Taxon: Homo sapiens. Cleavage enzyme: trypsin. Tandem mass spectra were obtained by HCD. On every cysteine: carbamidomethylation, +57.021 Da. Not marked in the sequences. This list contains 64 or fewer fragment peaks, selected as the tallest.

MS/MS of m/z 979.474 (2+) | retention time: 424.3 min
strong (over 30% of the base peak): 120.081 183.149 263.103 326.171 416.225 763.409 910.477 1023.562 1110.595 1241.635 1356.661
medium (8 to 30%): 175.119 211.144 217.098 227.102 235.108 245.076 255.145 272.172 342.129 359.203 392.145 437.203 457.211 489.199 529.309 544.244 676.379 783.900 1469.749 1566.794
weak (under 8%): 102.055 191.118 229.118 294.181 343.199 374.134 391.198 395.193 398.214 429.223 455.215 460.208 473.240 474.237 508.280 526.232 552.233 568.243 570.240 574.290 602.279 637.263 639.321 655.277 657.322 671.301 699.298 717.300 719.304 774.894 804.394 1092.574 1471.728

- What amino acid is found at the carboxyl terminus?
  R = arginine.

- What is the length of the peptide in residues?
  The peptide is 17 residues long.

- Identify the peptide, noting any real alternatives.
  FDEPLDMSLFSFIGSPR
Confidence in the match: firm

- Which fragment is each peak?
  102.055 imm. E, 120.081 imm. F, 175.119 y1, 183.149 PL-CO internal, 211.144 PL internal, 227.102 EP internal, 229.118 LD internal, 235.108 a2, 245.076 DE internal, 255.145 y2-NH3, 263.103 b2, 272.172 y2, 326.171 PLD internal, 342.129 DEP internal, 359.203 y3, 374.134 b3-H2O, 392.145 b3, 398.214 y4-H2O, 416.225 y4, 455.215 DEPL internal, 457.211 PLDM internal, 489.199 b4, 529.309 y5, 544.244 PLDMS internal, 574.290 a5, 602.279 b5, 676.379 y6, 699.298 b6-H2O, 763.409 y7, 774.894 y14-H2O^2+, 783.900 y14^2+, 910.477 y8, 1023.562 y9, 1092.574 y10-H2O, 1110.595 y10, 1241.635 y11, 1356.661 y12, 1469.749 y13, 1566.794 y14

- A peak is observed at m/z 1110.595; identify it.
  The peak at m/z 1110.595 comes from y10, that is, the last 10 residues (SLFSFIGSPR), charge 1+.

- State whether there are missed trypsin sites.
  None present.